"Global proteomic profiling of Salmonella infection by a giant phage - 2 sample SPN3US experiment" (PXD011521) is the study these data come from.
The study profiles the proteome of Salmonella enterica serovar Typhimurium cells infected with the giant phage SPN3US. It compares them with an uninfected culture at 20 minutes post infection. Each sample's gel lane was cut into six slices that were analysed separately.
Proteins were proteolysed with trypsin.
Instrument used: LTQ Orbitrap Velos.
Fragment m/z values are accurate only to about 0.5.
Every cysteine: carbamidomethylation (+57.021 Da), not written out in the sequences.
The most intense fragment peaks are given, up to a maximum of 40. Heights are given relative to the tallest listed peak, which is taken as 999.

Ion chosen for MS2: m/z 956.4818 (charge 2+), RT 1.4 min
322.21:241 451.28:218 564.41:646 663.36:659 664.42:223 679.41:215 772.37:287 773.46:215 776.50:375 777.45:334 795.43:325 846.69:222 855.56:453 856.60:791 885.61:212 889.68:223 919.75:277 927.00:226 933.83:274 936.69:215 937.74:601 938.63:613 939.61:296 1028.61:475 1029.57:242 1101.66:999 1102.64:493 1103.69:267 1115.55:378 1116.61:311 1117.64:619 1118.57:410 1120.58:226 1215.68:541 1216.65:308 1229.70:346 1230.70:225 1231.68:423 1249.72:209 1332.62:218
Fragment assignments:
322.21 → y2
451.28 → y3 or b4
564.41 → y4
663.36 → y5
664.42 → y5 13C
776.50 → y6
795.43 → b7
856.60 → y14^2
889.68 → y7
1117.64 → y9
1118.57 → y9 13C
1231.68 → y10
1249.72 → b11
Candidate: TVYSTENP(ox)DLLVLEFR, 70%; else other, 30%